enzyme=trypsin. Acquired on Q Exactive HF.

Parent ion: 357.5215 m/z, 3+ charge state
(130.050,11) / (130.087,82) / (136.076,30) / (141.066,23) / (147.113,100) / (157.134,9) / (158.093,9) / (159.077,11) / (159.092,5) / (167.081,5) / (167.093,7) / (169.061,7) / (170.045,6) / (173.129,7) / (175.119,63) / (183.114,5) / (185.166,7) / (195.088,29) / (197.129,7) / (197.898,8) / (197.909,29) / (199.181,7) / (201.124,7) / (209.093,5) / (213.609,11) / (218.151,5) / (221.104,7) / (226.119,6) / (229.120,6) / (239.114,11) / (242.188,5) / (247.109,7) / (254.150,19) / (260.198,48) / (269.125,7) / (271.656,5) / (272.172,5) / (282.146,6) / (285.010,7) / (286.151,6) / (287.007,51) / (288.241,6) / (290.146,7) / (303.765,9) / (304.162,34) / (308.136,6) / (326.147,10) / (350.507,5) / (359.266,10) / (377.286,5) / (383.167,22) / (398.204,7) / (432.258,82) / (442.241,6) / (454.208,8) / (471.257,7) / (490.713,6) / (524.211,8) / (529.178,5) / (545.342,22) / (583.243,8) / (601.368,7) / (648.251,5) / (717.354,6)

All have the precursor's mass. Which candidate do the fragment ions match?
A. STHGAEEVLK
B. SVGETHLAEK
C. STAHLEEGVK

Candidate A. Matches (b and y ions) = 7 for A, 2 for B and 1 for C.

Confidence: 99%
Fragment assignments: 147.11 -> y1, 260.20 -> y2, 359.27 -> y3, 326.15 -> b3, 383.17 -> b4, 454.21 -> b5, 583.24 -> b6, 130.09 -> y1-NH3, 242.19 -> y2-H2O, 308.14 -> b3-H2O